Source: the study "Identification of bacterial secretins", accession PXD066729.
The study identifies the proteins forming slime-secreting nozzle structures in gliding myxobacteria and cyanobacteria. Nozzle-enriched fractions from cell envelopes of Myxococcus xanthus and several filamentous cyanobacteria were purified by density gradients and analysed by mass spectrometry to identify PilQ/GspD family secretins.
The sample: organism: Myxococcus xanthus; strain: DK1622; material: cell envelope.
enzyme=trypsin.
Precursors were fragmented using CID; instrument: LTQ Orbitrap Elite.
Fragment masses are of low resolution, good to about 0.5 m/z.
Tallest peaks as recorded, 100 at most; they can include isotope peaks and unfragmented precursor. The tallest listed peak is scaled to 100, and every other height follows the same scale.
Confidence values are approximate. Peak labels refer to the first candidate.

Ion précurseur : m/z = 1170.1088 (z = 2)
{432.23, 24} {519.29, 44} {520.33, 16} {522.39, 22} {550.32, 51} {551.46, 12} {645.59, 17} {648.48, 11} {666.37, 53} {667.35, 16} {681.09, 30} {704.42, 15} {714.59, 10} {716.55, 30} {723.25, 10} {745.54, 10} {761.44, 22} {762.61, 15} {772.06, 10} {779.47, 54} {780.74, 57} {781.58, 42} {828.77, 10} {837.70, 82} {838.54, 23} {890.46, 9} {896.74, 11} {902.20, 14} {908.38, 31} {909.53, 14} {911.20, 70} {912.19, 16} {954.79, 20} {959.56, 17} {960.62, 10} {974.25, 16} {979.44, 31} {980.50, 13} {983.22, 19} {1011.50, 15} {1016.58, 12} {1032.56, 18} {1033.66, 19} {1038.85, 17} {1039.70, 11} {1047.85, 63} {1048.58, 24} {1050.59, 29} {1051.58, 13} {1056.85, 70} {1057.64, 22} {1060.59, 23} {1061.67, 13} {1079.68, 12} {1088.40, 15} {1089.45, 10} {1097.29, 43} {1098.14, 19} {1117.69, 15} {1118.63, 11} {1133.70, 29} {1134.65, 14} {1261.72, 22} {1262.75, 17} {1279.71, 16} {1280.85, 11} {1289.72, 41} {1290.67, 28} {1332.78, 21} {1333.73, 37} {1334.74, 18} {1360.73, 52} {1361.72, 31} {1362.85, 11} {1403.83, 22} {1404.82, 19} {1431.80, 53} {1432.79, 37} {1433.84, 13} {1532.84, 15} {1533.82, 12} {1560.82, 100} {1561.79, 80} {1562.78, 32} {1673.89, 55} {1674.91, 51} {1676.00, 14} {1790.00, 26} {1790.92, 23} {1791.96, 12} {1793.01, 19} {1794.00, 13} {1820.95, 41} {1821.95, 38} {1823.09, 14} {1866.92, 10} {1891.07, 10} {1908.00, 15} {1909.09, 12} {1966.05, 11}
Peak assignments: 432.23 y4, 519.29 y5 +S, 666.37 y6 +F, 779.47 y7 +L, 908.38 y8 +E, 979.44 y9 +A, 1050.59 y10 +A, 1279.71 y12 +TQ, 1790.00 y18, 1056.85 y22^2+, 550.32 b6, 704.42 b8 +PG, 761.44 b9 +G, 959.56 b11 +PT, 1060.59 b12 +T, 1289.72 b14 +TQ, 1360.73 b15 +A, 1431.80 b16 +A, 716.55 b16^2+, 1560.82 b17 +E, 1673.89 b18 +L, 837.70 b18^2+, 1820.95 b19 +F, 911.20 b19^2+, 1908.00 b20 +S, 1097.29 b23^2+ +GEV, 890.46 y8-H2O, 522.39 a6, 1332.78 a15, 1532.84 a17, 1032.56 y10-H2O or a12, 1261.72 a14 or y12-H2O, 520.33 y5 iso1, 551.46 b6 iso1, 667.35 y6 iso1, 909.53 y8 iso1, 960.62 b11 iso1, 980.50 y9 iso1, 1051.58 y10 iso1, 1061.67 b12 iso1, 1280.85 y12 iso1, 1290.67 b14 iso1, 1361.72 b15 iso1, 1432.79 b16 iso1, 1561.79 b17 iso1, 1674.91 b18 iso1, 1790.92 y18 iso1, 1821.95 b19 iso1, 1909.09 b20 iso1
Ranking:
- ARPPGAPGGPTTTQAAELFSGEVK, 0.99
Error: +4.8 ppm | Explained intensity: 63% | From protein: General secretion pathway protein D (gspD, Q1D9E0) | Measured neutral mass: 2338.203 Da | Termini: one end was not made by the enzyme | Residues the ladder does not order: A1-R2, P3-A6, P7-G8, P10-T11, T13-Q14, G21-V23